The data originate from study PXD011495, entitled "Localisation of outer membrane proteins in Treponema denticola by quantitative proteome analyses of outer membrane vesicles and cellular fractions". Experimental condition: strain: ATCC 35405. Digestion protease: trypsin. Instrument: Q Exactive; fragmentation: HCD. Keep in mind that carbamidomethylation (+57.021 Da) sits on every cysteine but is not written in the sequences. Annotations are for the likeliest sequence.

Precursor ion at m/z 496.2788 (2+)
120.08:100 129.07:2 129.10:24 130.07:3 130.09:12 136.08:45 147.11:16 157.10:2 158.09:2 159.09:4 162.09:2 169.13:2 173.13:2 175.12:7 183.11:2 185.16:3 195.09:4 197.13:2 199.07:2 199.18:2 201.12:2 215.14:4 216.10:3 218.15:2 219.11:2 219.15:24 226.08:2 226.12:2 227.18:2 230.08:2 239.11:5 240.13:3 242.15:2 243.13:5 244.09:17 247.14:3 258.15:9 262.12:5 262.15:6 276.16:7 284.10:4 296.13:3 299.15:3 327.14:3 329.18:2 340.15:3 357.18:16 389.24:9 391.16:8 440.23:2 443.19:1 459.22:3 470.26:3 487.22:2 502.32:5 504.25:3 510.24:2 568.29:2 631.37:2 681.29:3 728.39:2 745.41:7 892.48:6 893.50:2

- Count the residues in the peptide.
  Residues: 8.

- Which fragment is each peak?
  147.11 (y1 +K), 276.16 (y2 +E), 389.24 (y3 +L), 502.32 (y4 +L), 745.41 (y6 +NE), 892.48 (y7 +F), 247.14 (b2 +VF), 129.10 (y1-H2O), 130.09 (y1-NH3), 258.15 (y2-H2O), 728.39 (y6-NH3), 219.15 (a2), 199.18 (internal-LL-CO), 215.14 (internal-EL-CO), 216.10 (internal-NE-CO), 226.08 (internal-NE-H2O), 227.18 (internal-LL), 243.13 (internal-EL), 244.09 (internal-NE), 262.12 (internal-FN), 357.18 (internal-NEL), 391.16 (internal-FNE), 470.26 (internal-NELL), 504.25 (internal-FNEL), 120.08 (imm(F))

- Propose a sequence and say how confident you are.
  VFNELLEK [secure]